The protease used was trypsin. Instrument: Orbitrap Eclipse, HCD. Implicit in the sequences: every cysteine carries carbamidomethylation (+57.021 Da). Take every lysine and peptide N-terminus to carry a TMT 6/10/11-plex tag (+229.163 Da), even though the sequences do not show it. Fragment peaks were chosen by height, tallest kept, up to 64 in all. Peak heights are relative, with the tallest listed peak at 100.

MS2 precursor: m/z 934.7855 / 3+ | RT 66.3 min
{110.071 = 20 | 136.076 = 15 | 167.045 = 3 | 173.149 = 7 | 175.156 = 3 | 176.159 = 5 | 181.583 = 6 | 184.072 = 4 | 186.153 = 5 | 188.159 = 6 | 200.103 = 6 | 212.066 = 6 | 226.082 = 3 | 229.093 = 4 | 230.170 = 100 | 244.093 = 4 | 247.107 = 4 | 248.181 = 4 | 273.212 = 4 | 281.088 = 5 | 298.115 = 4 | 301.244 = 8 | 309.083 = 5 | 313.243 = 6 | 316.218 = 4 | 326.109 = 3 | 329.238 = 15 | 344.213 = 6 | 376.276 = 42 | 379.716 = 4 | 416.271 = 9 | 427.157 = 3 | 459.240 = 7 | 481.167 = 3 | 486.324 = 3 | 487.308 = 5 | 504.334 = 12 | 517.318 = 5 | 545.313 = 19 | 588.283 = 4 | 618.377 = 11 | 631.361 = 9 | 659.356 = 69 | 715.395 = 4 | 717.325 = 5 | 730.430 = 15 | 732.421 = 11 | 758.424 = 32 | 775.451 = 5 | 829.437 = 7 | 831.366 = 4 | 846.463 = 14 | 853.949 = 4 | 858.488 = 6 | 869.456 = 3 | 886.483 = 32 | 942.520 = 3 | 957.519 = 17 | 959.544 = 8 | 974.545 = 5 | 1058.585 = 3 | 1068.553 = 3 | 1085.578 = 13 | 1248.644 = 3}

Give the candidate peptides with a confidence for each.
VSENVQAQYAS(+79.97)NNELNNNQK
Estimated probability: 0.95
Alternative assignments: none in contention

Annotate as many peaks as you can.
136.076 [Imm-Y], 200.103 [internal QA], 226.082 [internal EN-H2O], 229.093 [internal NN], 230.170 [cleaved tag], 244.093 [internal EN], 301.244 [a1], 329.238 [b1], 376.276 [y1], 416.271 [b2], 486.324 [y2-H2O], 487.308 [y2-NH3], 504.334 [y2], 517.318 [a3], 545.313 [b3], 618.377 [y3], 631.361 [a4], 659.356 [b4], 715.395 [y4-NH3], 730.430 [a5], 732.421 [y4], 758.424 [b5], 829.437 [y5-NH3], 846.463 [y5], 858.488 [a6], 869.456 [b6-NH3], 886.483 [b6], 942.520 [y6-NH3], 957.519 [b7], 959.544 [y6], 1068.553 [b8-NH3], 1085.578 [b8], 1248.644 [b9]

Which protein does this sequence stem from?
CCAAT-binding transcription factor, putative (PF3D7_1308100, Q8IEN4), residues 114 to 133.